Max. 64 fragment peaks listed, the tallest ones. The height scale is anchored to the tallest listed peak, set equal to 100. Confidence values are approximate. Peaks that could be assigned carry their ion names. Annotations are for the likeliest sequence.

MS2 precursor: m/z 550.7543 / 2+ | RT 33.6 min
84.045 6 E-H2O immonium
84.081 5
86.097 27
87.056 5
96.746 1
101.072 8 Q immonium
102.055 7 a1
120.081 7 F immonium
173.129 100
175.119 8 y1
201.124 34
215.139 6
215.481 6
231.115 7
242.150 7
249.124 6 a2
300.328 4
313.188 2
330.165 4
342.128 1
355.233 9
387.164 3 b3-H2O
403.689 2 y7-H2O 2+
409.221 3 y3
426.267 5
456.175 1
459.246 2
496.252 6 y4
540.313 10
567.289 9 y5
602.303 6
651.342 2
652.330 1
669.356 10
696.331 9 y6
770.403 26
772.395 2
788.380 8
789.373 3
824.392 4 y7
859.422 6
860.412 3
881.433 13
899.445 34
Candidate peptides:
  EFQEASYAR [90%]
Mods: none; Chemical formula: C48H69N13O17; Calculated mass: 1099.4934 Da; Error: +0.6 ppm; Matched intensity: 18%; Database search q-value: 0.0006; Source protein: Polyhomeotic-like protein 1 (Phc1, Q64028); Neutral mass: 1099.494 Da; Residues whose order the peaks leave open: E1-F2, Y7-A8

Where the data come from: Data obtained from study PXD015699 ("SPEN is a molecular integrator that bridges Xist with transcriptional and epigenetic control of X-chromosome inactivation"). This one is from Mus musculus. Recorded for this sample: material: nuclear extract; extract: GFP-trap immunoprecipitate. enzyme=trypsin. These are HCD spectra acquired on Q Exactive HF-X.